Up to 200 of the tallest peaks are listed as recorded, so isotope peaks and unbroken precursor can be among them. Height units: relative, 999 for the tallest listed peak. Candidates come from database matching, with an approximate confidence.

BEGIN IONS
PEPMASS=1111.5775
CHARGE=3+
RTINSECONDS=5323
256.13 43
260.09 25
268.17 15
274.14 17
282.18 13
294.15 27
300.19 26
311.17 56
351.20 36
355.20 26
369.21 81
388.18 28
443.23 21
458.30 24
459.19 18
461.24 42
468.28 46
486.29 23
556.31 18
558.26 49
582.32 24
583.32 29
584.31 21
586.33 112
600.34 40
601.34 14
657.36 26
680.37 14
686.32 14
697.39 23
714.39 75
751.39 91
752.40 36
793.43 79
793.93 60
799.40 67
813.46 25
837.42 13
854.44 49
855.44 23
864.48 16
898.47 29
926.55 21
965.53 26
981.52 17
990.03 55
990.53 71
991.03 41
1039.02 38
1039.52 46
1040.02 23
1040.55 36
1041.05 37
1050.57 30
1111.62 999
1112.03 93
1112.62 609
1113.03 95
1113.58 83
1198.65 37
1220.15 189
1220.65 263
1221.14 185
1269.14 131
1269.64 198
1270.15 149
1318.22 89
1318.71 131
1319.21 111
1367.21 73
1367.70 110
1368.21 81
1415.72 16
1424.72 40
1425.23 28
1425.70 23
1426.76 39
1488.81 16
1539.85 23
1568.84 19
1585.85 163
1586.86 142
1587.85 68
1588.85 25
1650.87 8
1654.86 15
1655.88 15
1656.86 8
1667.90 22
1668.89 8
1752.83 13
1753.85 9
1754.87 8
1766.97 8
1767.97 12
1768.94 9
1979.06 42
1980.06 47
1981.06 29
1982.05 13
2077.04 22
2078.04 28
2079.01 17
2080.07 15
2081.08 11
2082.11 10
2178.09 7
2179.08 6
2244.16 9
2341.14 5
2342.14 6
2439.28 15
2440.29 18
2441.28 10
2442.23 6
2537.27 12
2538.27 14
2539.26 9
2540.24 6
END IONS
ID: VLSSVNPVPVYTPNLS[+79.9663]PPANAGITLPMRGYK, 98%
PTMs: phosphorylation on S16; Elemental formula: C148H239N38O45PS; Neutral mass: 3331.711 Da; Order not fixed by the main ion series: V1-S3, S4-V5, P9-V10, P13-S16, P18-I23, P26-K31
Fragment annotation:
1220.65: y(23)-H3PO4²⁺ iso1
1269.64: y(23)²⁺ iso1
1220.15: y(23)-H3PO4²⁺
1221.14: y(23)-H3PO4²⁺ iso2
1585.85: y(15)
1270.15: y(23)²⁺ iso2
1586.86: y(15) iso1
1269.14: y(23)²⁺
1318.71: y(25)-H3PO4²⁺ iso1
1319.21: y(25)-H3PO4²⁺ iso2
1367.70: y(25)²⁺ iso1
751.39: y(6)
1318.22: y(25)-H3PO4²⁺
369.21: b(4)-H2O
1368.21: y(25)²⁺ iso2
793.43: y(15)²⁺
1367.21: y(25)²⁺
990.53: y(19)-H3PO4²⁺ iso1
1587.85: y(15) iso2
793.93: y(15)²⁺ iso1
311.17: internal-VNP
990.03: y(19)-H3PO4²⁺
1980.06: y(19)-H3PO4 iso1
1039.52: y(19)²⁺ iso1
468.28: b(5)-H2O
256.13: internal-SSV-H2O
1979.06: y(19)-H3PO4
461.24: internal-PVYT
991.03: y(19)-H3PO4²⁺ iso2
600.34: b(6)
1039.02: y(19)²⁺
1041.05: y(20)-H3PO4²⁺ iso1
752.40: y(6) iso1
1040.55: y(20)-H3PO4²⁺
583.32: b(6)-NH3
1981.06: y(19)-H3PO4 iso2
2078.04: y(19) iso1
388.18: internal-SSVN
300.19: b(3)
965.53: y(8)
657.36: internal-PVPVYT
1588.85: y(15) iso3
582.32: b(6)-H2O
458.30: a(5)
697.39: b(7)
1040.02: y(19)²⁺ iso2
486.29: b(5)
2077.04: y(19)
1568.84: y(15)-NH3
556.31: internal-PVPVY
2440.29: y(23)-H3PO4 iso1
274.14: internal-SSV
1488.81: y(14)
864.48: y(7)
1415.72: y(26)-NH3²⁺
1654.86: y(16)-H3PO4
2439.28: y(23)-H3PO4
2538.27: y(23) iso1
601.34: b(6) iso1
680.37: b(7)-NH3
282.18: b(3)-H2O
1982.05: y(19)-H3PO4 iso3
1767.97: y(17)-H3PO4
2537.27: y(23)
2441.28: y(23)-H3PO4 iso2
2539.26: y(23) iso2
2178.09: y(20)
2540.24: y(23) iso3
2179.08: y(20) iso1
2342.14: y(21) iso1
2341.14: y(21)

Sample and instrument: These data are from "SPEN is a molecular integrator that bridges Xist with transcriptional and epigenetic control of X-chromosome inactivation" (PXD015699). Species: Mus musculus. Sample conditions: material: nuclear extract; extract: GFP-trap immunoprecipitate. The digest was prepared with trypsin. Spectra from Q Exactive HF-X, fragmentation method HCD.